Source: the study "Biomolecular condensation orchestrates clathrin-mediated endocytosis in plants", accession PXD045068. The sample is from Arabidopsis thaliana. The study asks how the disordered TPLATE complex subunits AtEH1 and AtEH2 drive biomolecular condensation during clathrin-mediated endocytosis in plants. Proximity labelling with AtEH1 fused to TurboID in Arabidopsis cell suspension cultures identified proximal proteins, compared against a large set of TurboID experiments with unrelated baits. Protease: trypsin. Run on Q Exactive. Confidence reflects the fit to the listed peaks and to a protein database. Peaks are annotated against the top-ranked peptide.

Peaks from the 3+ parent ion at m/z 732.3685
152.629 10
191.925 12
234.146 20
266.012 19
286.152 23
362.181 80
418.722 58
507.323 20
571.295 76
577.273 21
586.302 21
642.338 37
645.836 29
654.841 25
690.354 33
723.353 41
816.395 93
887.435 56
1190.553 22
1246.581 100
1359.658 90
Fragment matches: y5 at 571.295, y5^2 at 286.152, y6 +A at 642.338, y8 +SS at 816.395, y9 +A at 887.435, y14 at 1246.581, y15 +I at 1359.658, b6 at 586.302, b7 +H at 723.353, b7^2 at 362.181, b8^2 +I at 418.722, b14^2 at 654.841, b15^2 +A at 690.354, b14-H2O^2 at 645.836
Candidate peptides: {"KQSGANHIIGGSGTASSAPNNAR": "90%"}
PTMs: none
Elemental formula: C88H147N33O33
Intensity explained: 86%
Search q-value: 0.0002
From protein: GBF-interacting protein 1 (GIP1, Q8VZS6)
Species: Arabidopsis thaliana
Neutral mass: 2194.084 Da
Order not fixed by the main ion series: K1-N6, G10-T14, P19-R23